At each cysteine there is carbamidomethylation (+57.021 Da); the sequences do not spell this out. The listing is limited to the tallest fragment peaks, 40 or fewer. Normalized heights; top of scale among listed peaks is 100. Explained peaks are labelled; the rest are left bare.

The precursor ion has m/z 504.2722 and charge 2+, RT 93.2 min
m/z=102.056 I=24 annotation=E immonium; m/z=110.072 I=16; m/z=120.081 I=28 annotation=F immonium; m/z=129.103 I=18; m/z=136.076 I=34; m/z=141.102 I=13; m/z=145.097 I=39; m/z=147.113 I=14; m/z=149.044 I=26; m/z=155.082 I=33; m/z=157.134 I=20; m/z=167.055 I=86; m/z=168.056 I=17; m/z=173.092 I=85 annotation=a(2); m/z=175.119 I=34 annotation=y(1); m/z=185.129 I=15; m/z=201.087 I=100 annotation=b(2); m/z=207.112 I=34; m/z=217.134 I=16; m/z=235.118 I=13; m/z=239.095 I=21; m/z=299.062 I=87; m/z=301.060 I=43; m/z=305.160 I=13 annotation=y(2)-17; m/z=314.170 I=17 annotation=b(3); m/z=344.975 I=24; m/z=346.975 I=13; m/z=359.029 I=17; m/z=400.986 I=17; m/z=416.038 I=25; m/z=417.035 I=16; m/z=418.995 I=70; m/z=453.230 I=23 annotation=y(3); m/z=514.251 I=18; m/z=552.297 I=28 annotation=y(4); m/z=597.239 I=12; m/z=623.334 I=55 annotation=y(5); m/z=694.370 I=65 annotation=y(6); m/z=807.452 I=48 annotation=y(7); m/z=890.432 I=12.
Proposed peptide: AELAAVMFR
Estimated confidence: 99%
Alternative assignments: none in contention
Modifications: none
Molecular formula: C45H74N12O12S
Calculated mass: 1006.5270 Da
Share of listed intensity explained: 40%
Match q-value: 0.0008
Taxon: Chlamydomonas reinhardtii
Neutral mass: 1006.530 Da
Residues whose order the peaks leave open: A1-E2, M7-F8

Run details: Derived from Chlamydomonas reinhardtii. Experimental condition: strain: 21gr (CC-1690, mt+); genotype: wild type; material: cilia. Digested with trypsin. How were the spectra acquired? On Q Exactive HF, using HCD.